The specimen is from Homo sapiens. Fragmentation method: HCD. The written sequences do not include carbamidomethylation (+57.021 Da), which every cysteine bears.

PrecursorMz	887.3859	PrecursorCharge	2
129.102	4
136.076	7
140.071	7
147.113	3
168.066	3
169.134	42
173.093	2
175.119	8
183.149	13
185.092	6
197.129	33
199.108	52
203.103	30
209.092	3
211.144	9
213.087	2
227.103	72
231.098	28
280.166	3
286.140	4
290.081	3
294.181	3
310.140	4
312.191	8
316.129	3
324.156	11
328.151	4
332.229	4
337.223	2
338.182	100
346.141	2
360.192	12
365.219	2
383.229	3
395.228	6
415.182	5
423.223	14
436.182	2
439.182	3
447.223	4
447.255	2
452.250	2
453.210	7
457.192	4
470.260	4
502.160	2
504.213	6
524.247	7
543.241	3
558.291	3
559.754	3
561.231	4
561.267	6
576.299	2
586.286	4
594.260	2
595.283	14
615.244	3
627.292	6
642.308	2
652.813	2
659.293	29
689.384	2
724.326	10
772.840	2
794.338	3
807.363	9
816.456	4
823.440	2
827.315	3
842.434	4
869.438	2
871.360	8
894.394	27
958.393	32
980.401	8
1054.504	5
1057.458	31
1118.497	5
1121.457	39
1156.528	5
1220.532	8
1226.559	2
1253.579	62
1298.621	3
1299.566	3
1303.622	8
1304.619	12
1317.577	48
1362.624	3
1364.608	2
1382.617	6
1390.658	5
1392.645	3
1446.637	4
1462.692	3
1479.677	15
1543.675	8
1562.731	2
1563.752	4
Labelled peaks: y2+ 338.182, y11-CH4SO+ 1253.579, y11+ 1317.577, y9+ 1121.457, y8+ 958.393, y9-CH4SO+ 1057.458, a2+ 203.103, y11++ 659.293, b2+ 231.098, y8-CH4SO+ 894.394, y13-CH4SO+ 1479.677, y5+ 595.283, internal PEPV 423.223, internal PVY 360.192, internal PEP 324.156, y6+ 724.326, y7-CH4SO+ 807.363, y10+ 1220.532, y1+ 175.119, y13+ 1543.675, y7+ 871.360, Imm-Y 136.076, y4+ 524.247, y3+ 453.210, y11-CH4SO++ 627.292, y12-CH4SO+ 1382.617, y10-CH4SO+ 1156.528, b3-H2O+ 310.140, y9++ 561.231, b3+ 328.151, internal PVYS 447.223, internal PEPVY 586.286, b4+ 457.192, b4-H2O+ 439.182, y11-H2O+ 1299.566, internal PVYSM(ox) 594.260, b2-H2O+ 213.087, y7++ 436.182
Candidate peptides:
  TEPEPVYSM(ox)EAADYR - very strong
Modified residues: oxidation on M9 | Elemental formula: C76H112N18O29S | Calculated monoisotopic mass: 1772.7563 Da | Precursor mass error: +0.5 ppm | Explained intensity: 59% | Organism: Homo sapiens | Precursor neutral mass: 1772.757 Da | Residues the ladder does not order: T1-E2